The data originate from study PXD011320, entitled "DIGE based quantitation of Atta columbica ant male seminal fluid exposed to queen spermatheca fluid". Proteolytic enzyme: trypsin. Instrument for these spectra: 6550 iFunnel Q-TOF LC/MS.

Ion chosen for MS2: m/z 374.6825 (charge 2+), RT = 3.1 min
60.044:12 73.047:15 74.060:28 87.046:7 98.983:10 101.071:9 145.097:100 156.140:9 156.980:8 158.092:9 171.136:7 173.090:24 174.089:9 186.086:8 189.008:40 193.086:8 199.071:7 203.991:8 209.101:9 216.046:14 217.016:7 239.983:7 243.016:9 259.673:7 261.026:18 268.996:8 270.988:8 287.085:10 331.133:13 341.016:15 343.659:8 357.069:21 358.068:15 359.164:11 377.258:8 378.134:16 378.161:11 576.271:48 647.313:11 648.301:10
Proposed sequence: no peptide assigned
Precursor neutral mass: 747.350 Da